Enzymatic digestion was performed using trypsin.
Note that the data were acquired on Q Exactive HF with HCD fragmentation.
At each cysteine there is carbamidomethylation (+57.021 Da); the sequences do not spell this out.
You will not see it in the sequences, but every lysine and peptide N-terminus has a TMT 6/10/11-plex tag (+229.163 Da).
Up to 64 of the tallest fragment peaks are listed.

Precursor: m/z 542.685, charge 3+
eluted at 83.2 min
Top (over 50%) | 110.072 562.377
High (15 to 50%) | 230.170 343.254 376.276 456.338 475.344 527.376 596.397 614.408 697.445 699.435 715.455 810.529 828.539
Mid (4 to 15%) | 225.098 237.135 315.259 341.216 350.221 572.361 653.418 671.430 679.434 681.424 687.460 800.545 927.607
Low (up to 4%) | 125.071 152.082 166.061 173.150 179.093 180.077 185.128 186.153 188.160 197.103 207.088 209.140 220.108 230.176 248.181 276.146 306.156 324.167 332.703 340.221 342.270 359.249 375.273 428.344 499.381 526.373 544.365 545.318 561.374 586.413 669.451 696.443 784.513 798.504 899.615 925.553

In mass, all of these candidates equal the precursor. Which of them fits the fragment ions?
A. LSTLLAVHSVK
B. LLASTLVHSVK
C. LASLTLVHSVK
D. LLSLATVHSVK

The answer is B, LLASTLVHSVK.

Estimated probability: 0.99
Fragment assignments: 376.276: y1, 475.344: y2, 562.377: y3, 699.435: y4, 350.221: y4²⁺, 798.504: y5, 343.254: b1, 456.338: b2, 527.376: b3, 614.408: b4, 715.455: b5, 828.539: b6, 927.607: b7, 359.249: y1-NH3, 544.365: y3-H2O, 681.424: y4-H2O, 341.216: y4-H2O²⁺, 596.397: b4-H2O, 697.445: b5-H2O, 810.529: b6-H2O, 315.259: a1, 428.344: a2, 499.381: a3, 586.413: a4, 687.460: a5, 800.545: a6, 899.615: a7, 185.128: LA internal, 197.103: HS-CO internal, 207.088: HS-H2O internal, 209.140: VH-CO internal, 225.098: HS internal, 237.135: VH internal, 306.156: VHS-H2O internal, 324.167: VHS internal, 110.072: imm(H), 230.170: tag ion